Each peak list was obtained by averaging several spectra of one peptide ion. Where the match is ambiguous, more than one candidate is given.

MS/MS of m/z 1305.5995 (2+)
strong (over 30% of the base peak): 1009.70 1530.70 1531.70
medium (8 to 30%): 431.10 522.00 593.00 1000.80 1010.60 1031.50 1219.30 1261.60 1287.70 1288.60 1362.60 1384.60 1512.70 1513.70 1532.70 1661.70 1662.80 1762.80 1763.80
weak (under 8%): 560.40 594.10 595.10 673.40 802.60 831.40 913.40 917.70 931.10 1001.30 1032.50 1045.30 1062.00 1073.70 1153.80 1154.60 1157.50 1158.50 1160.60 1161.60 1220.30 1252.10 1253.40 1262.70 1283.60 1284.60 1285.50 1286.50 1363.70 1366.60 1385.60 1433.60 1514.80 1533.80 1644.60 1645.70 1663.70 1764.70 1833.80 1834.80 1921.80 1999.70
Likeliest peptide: [+42.0106]-MMC[+57.0215]GAPSATMPATTETQEIADKVK
Probability correct: 0.99
Mods: acetylation on the N-terminus and carbamidomethylation on C3
Calculated monoisotopic mass: 2609.1845 Da
Matched intensity: 65%
Protein: Cystatin-B (Cstb, P01041)
Annotated peaks:
| m/z | ion |
|---|---|
| 522.00 | b4 |
| 560.40 | y5 |
| 593.00 | b5 |
| 594.10 | b5 13C |
| 673.40 | y6 |
| 831.40 | y15++ |
| 913.40 | y8-NH3 |
| 1009.70 | y19++ |
| 1031.50 | y9 |
| 1032.50 | y9 13C |
| 1160.60 | y10 |
| 1161.60 | y10 13C |
| 1219.30 | y23++ |
| 1261.60 | y11 |
| 1262.70 | y11 13C |
| 1362.60 | y12 |
| 1363.70 | y12 13C |
| 1433.60 | y13 |
| 1512.70 | y14-H2O |
| 1530.70 | y14 |
| 1531.70 | y14 13C |
| 1661.70 | y15 |
| 1662.80 | y15 13C |
| 1762.80 | y16 |
| 1763.80 | y16 13C |
| 1833.80 | y17 |
| 1834.80 | y17 13C |

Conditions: Organism(s): Rattus norvegicus. For these spectra the fragmentation method was CID. The fragment scans are low resolution (about ±0.5 m/z).